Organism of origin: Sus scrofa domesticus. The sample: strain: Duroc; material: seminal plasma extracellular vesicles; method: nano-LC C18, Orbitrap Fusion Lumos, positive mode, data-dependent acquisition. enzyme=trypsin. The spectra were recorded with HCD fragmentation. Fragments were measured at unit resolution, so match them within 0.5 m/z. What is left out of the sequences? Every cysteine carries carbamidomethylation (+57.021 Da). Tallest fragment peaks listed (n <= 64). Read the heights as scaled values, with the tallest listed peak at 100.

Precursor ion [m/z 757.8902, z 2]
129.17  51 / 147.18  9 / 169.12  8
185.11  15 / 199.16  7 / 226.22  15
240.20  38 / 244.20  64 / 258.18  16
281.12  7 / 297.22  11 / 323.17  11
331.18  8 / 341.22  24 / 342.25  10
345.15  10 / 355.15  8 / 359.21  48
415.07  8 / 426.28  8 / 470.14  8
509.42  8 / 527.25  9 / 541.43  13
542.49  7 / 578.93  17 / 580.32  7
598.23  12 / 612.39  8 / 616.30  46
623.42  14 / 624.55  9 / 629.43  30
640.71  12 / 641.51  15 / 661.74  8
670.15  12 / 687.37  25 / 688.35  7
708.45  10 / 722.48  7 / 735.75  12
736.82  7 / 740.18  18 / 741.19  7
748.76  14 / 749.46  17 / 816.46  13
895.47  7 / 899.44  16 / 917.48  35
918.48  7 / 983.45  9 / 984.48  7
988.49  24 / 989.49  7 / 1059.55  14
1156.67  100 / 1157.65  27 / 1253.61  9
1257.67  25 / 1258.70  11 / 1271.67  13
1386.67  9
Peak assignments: {"147.18": "y1", "244.20": "y2", "345.15": "y3", "616.30": "y6", "687.37": "y7", "816.46": "y8", "917.48": "y9", "988.49": "y10", "1059.55": "y11", "1156.67": "y12", "578.93": "y12++", "1257.67": "y13", "629.43": "y13++", "1386.67": "y14", "258.18": "b2", "359.21": "b3", "527.25": "b5", "598.23": "b6", "899.44": "b9", "1271.67": "b13", "129.17": "y1-H2O", "226.22": "y2-H2O", "240.20": "b2-H2O", "341.22": "b3-H2O", "509.42": "b5-H2O", "580.32": "b6-H2O", "1253.61": "b13-H2O", "331.18": "a3", "748.76": "prec-H2O++", "688.35": "y7 isotope", "918.48": "y9 isotope", "989.49": "y10 isotope", "1157.65": "y12 isotope", "1258.70": "y13 isotope"}
Sequences that fit:
#1 KETPAATEAPSSTPK | 99%
Modifications: none | Calculated mass: 1513.7624 Da | Precursor error: +2.3 ppm | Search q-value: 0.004 | Observed mass: 1513.766 Da | Peptide ends: one end was not made by the enzyme